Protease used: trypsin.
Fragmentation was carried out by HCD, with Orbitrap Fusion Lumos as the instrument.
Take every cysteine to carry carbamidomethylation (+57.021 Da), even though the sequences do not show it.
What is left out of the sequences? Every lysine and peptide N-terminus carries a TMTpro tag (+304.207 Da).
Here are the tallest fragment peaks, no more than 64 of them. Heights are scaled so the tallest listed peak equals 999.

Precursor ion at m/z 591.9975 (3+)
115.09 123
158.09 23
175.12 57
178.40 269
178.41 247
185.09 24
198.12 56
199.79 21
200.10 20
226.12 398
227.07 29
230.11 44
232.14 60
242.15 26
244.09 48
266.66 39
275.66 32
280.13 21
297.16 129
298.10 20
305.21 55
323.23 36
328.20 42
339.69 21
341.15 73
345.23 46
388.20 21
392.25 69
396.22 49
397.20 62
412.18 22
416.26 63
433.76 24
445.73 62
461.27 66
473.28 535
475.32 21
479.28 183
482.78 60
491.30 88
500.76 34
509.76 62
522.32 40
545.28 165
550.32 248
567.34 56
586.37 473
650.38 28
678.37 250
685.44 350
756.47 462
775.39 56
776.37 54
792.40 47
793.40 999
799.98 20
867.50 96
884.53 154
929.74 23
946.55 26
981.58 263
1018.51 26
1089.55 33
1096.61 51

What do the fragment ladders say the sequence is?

Precursor m/z 591.9975, charge 3+, neutral mass 1772.971 Da.

y-ion ladder, read starting at the C-terminus, from H2O plus a proton (19.018):
y1 175.12: +156.10 = R
y2 232.14: +57.02 = G
y3 345.23: +113.09 = L/I
y4 416.26: +71.03 = A
y5 473.28: +57.02 = G
y6 586.37: +113.09 = L/I
y7 685.44: +99.07 = V
y8 756.47: +71.03 = A
y9 884.53: +128.06 = Q
y10 981.58: +97.05 = P
y11 1096.61: +115.03 = D
Delta (MH+ - last y): 677.37 = residues left unassigned

Here is the b series, read from the N-terminus and starting from a proton (1.007):
b1 392.25: +391.24 = S with the terminal +304.21
b2 479.28: +87.03 = S
b3 550.32: +71.04 = A
b4 678.37: +128.05 = Q
b5 793.40: +115.03 = D
b7 1018.51: +225.11 = a mass that would fit P + Q
b8 1089.55: +71.04 = A

SSAQDPQAVLGALGR is the matched peptide, and its calculated mass is 1772.971 Da. The ladders do not distinguish L from I.

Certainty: 99%
Peak labels:
y1	175.12
y2	232.14
y3	345.23
y4	416.26
y5	473.28
y6	586.37
y7	685.44
y8	756.47
y9	884.53
y10	981.58
y10++	491.30
y11	1096.61
b1	392.25
b2	479.28
b3	550.32
b4	678.37
b5	793.40
b7	1018.51
b8	1089.55
y1-NH3	158.09
y3-NH3	328.20
y9-NH3	867.50
y10-NH3++	482.78
b2-H2O	461.27
b5-H2O	775.39
b5-NH3	776.37
a3	522.32
a4	650.38
internal PQ-CO	198.12
internal AQ	200.10
internal PQ	226.12
internal LGA	242.15
internal QD	244.09
internal PQA	297.16
internal QDP	341.15
internal PQAV	396.22
internal AQDP	412.18
intact tag	305.21